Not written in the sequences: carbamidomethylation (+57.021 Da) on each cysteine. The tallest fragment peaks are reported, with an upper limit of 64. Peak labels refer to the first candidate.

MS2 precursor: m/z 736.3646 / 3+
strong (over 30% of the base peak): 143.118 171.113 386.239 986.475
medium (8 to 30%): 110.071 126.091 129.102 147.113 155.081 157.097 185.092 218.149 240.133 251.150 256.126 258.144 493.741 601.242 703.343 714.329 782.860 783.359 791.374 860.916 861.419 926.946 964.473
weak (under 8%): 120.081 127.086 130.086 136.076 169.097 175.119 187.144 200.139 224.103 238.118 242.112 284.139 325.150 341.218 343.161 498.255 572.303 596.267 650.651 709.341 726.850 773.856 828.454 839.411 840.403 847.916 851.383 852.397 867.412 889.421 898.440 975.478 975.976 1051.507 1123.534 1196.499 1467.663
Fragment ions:
147.113: y1
218.149: y2
386.239: y4
572.303: y6
703.343: y7
889.421: y8
986.475: y9
493.741: y9++
1123.534: y10
726.850: y13++
791.374: y14++
847.916: y15++
898.440: y16++
926.946: y17++
975.478: y18++
650.651: y18+++
171.113: b2
258.144: b3
129.102: y1-H2O
130.086: y1-NH3
200.139: y2-H2O
782.860: y14-NH3++
240.133: b3-H2O
143.118: a2
127.086: PG-CO internal
155.081: PG internal
157.097: SP-CO internal
169.097: PA internal
185.092: SP internal
224.103: SPG-H2O internal
242.112: SPG internal
251.150: IH internal
284.139: PW internal
343.161: SPGT internal
498.255: PGTIE internal
601.242: PWMAD internal
110.071: immonium H
783.359: y14-NH3++ 13C
975.976: y18++ 13C
Leading candidate: AVSPGTIETDIHPWMADPAAK
Reliability: 99%
Also possible: none found
Molecular formula: C98H151N25O31S; Precursor mass error: -0.4 ppm; Share of listed intensity explained: 78%; Bond coverage: 15 of 20; From protein: 3-oxoacyl-[acyl-carrier protein] reductase (SCO6282, Q93S07); Residues: 197-217; Taxon: Streptomyces coelicolor; Specificity: one end was not made by the enzyme

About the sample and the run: The origin of the sample is Streptomyces coelicolor. Experimental condition: strain: M145; material: mycelium cells; medium: TSB with 50 mM glucose; time: log phase, 2 days. Digestion was done with trypsin. Measured on Q Exactive HF-X (HCD).